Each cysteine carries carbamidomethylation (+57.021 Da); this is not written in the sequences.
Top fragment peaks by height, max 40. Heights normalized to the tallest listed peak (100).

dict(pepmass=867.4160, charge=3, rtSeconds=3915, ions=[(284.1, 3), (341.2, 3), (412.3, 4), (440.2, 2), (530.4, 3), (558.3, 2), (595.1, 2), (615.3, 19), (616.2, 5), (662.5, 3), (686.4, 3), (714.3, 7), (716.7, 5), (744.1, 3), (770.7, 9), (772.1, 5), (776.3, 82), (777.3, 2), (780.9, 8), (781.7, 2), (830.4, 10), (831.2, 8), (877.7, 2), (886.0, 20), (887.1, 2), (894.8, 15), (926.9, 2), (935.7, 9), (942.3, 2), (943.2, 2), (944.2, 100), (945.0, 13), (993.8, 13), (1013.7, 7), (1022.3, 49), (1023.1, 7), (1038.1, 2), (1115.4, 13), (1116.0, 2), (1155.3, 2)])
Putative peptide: (-17.03)-QYPWGVVQVENENHCDFVKLR
Probability: 99%
Mods: cyclisation to pyroglutamate on the N-terminus | Calculated mass: 2599.2278 Da | Error: -0.6 ppm | Cleavages seen: 11 of 20 | Observed mass: 2599.226 Da
Identified fragments: y15++ at 944.2, y19+++ at 776.3, y17++ at 1022.3, b5 at 615.3, y14++ at 894.8, y16++ at 993.8, y18++ at 1115.4, y13++ at 830.4, y12++ at 780.9, b6 at 714.3, y11++ at 716.7, b5 iso1 at 616.2, a6 at 686.4, y5 at 662.5, y9++ at 595.1, b4 at 558.3

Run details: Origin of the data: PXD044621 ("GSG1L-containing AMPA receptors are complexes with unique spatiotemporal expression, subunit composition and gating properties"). The sample comes from Rattus norvegicus. Sample conditions: material: brain membranes; extract: affinity purified protein complexes, in-gel tryptic digest. For digestion, trypsin was used. Mass spectrometer used: LTQ Orbitrap Elite. Low-resolution MS/MS; allow 0.5 m/z on fragment masses.